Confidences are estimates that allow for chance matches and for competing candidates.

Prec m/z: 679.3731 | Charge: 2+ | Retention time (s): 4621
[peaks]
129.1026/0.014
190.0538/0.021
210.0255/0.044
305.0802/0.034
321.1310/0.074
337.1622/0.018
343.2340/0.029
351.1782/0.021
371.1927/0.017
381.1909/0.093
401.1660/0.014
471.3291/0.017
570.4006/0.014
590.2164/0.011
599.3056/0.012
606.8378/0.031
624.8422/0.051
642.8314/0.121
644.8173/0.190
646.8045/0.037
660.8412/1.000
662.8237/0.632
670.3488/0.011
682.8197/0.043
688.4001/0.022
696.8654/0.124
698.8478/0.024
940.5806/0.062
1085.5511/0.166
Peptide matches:
* (ac)-M(ox)DLGDVVVKPVK, 0.90
Mods: acetylation on the N-terminus and oxidation on M1 | Formula: C60H104N14O19S | Calculated monoisotopic mass: 1356.7323 Da | Intensity explained: 7% | Protein match: Uncharacterized protein EZY23 (EZY23, A2PZD3) | Precursor neutral mass: 1356.732 Da | Residues whose order the peaks leave open: G4-D5, P10-K12
Fragment annotation: 343.2340 = y3; 471.3291 = y4; 570.4006 = y5; 940.5806 = y9; 190.0538 = b1; 305.0802 = b2; 590.2164 = b5; 129.1026 = y1-H2O

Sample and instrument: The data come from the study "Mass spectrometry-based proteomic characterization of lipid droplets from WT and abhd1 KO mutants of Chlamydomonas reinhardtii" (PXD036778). Species sampled: Chlamydomonas reinhardtii. Lipid droplets isolated by sucrose gradient flotation from French-press lysed N-starved cells, detergent and salt washed, trypsin digested, nanoLC-MS/MS on Q Exactive HF, label-free. Recorded for this sample: material: isolated lipid droplets; treatment: nitrogen starvation; genotype: abhd1-2 knockout. The protease here was trypsin. The instrument in this experiment was Q Exactive HF.